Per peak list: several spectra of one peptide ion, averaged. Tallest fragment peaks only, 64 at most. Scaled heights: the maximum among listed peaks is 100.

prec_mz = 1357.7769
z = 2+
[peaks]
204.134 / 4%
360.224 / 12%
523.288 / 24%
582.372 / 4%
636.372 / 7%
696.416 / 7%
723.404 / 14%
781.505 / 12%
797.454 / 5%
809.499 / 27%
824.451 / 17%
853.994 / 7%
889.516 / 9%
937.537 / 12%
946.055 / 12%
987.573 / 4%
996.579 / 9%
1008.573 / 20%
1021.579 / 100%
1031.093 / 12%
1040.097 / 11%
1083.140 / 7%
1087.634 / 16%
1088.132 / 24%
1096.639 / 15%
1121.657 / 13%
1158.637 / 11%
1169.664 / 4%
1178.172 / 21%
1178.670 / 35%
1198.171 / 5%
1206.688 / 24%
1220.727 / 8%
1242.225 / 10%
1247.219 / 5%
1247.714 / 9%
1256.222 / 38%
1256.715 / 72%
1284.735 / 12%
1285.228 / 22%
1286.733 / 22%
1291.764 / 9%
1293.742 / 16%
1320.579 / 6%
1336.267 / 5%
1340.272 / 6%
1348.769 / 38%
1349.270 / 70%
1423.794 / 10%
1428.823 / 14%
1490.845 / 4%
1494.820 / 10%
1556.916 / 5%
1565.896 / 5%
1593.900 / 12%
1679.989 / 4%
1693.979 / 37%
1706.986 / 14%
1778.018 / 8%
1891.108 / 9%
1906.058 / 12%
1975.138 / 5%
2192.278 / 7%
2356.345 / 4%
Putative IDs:
1. ARIAGINIPDHKHAVIALTSIYGVGK, near certain, 99%
Elemental formula: C123H204N36O33
Theoretical neutral mass: 2713.5392 Da
Explained intensity: 94%
Backbone bonds with an ion: 19 of 25
Protein match: Small ribosomal subunit protein uS13 (rpsM, P0A7S9)
Protein positions: 2-27
Assignments:
- y2+, 204.134
- y4+, 360.224
- y5+, 523.288
- y6+, 636.372
- y7+, 723.404
- y8+, 824.451
- y9+, 937.537
- y10+, 1008.573
- y11+, 1121.657
- y12+, 1220.727
- y13+, 1291.764
- y14+, 1428.823
- y15+, 1556.916
- y16+, 1693.979
- y18+, 1906.058
- b6+, 582.372
- b7+, 696.416
- b8+, 809.499
- b10+, 1021.579
- b11+, 1158.637
- b12+, 1286.733
- b13+, 1423.794
- b14+, 1494.820
- b15+, 1593.900
- b15++, 797.454
- b16+, 1706.986
- b16++, 853.994
- b17+, 1778.018
- b17++, 889.516
- b18+, 1891.108
- b18++, 946.055
- b19++, 996.579
- b20++, 1040.097
- b21+, 2192.278
- b21++, 1096.639
- b22++, 1178.172
- b23++, 1206.688
- b24++, 1256.222
- b25++, 1284.735
- y23-H2O++, 1178.670
- b19-NH3+, 1975.138
- b19-H2O++, 987.573
- b20-H2O++, 1031.093
- b21-H2O++, 1087.634
- b21-NH3++, 1088.132
- b22-NH3++, 1169.664
- b23-NH3++, 1198.171
- b24-H2O++, 1247.219
- a8+, 781.505
- a15+, 1565.896
- precursor-H2O++, 1348.769
- precursor-NH3++, 1349.270
- b24-H2O++ isotope, 1247.714
- b24++ isotope, 1256.715
- b25++ isotope, 1285.228

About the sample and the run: Material from Escherichia coli was analysed. MS/MS fragmentation: HCD.